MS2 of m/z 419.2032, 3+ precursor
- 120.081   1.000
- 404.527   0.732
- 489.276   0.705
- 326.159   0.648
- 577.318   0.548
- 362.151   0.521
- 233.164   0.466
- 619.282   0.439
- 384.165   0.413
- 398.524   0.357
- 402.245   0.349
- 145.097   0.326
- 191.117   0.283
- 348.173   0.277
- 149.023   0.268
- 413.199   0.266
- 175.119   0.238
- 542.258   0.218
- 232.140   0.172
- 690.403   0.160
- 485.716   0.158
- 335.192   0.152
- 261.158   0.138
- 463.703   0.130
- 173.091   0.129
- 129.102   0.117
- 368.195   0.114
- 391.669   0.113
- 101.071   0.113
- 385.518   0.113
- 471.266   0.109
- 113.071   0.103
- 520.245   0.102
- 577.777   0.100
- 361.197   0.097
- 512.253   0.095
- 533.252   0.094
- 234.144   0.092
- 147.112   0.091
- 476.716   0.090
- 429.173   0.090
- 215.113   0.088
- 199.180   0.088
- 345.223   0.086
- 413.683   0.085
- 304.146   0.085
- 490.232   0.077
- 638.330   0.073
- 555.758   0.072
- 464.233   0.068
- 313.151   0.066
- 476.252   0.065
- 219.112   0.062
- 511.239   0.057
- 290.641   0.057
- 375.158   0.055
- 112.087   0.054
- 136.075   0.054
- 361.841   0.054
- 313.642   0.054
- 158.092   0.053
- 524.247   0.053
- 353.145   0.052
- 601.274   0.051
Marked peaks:
m/z 175.119: y1 +R
m/z 232.140: y2 +G
m/z 345.223: y3 +I
m/z 402.245: y4 +G
m/z 489.276: y5 +S
m/z 429.173: y9^2
m/z 485.716: y10^2 +I
m/z 542.258: y11^2 +I
m/z 361.841: y11^3
m/z 577.777: y12^2 +A
m/z 385.518: y12^3
m/z 173.091: b2 +TA
m/z 158.092: y1-NH3
m/z 215.113: y2-NH3
m/z 471.266: y5-H2O
m/z 533.252: y11-H2O^2
m/z 145.097: a2
m/z 413.199: precursor-H2O^3
m/z 112.087: imm. R-NH3
Plausible peptides:
1. TAIITGGDSGIGR with a calcium ion in place of two protons (+37.947 Da) (unlocalised) (confidence 90%)
Source protein: Oxidoreductase (BATR1942_02850, A0ABM5LUI0)
Position in protein: 43-55
Taxon: Bacillus atrophaeus

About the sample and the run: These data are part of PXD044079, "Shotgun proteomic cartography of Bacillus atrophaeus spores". Source species: Bacillus atrophaeus ATCC 9372. Recorded for this sample: strain: ATCC 9372; material: spores; extract: SDS-PAGE single band, trypsin digest. Protease: trypsin. Spectra were acquired on Q Exactive HF.